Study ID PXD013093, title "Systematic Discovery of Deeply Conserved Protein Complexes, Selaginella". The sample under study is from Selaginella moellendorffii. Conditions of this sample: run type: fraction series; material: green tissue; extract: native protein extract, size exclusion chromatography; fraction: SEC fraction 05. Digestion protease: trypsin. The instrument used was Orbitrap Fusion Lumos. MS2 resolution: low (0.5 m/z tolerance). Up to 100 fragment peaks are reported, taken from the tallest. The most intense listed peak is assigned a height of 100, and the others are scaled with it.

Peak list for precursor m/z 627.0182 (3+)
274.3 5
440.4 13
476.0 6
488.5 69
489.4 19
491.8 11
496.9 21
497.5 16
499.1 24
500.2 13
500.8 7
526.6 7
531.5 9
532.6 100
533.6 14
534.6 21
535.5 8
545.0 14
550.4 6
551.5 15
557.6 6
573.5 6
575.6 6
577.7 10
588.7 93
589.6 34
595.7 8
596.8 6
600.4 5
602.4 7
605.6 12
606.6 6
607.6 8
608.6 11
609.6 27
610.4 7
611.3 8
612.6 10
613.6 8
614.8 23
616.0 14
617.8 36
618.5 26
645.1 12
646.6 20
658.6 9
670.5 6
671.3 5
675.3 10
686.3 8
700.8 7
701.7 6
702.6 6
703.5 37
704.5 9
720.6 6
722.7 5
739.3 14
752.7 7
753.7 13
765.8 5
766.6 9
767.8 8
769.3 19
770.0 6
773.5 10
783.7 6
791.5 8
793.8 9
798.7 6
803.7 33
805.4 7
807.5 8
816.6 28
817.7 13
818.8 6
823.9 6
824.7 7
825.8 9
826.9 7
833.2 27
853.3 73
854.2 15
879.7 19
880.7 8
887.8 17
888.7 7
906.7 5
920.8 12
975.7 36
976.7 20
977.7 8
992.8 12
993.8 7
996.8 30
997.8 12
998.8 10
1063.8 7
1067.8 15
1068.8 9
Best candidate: AGVRPADVILALDGQEVR
Chance of being right: 99%
Molecular formula: C81H139N25O26; Theoretical neutral mass: 1878.0323 Da; Matched intensity: 37%; Bonds covered: 10 of 17
Fragment matches: 274.3 is y2; 531.5 is y4; 703.5 is y6; 816.6 is y7; 887.8 is y8; 557.6 is y10++; 766.6 is b8; 879.7 is b9; 440.4 is b9++; 992.8 is b10; 1063.8 is b11; 532.6 is b11++; 646.6 is b13++; 675.3 is b14++; 739.3 is b15++; 803.7 is b16++; 853.3 is b17++; 798.7 is y7-H2O; 588.7 is b12++ or y5; 704.5 is y6 iso1; 817.7 is y7 iso1; 880.7 is b9 iso1; 888.7 is y8 iso1; 993.8 is b10 iso1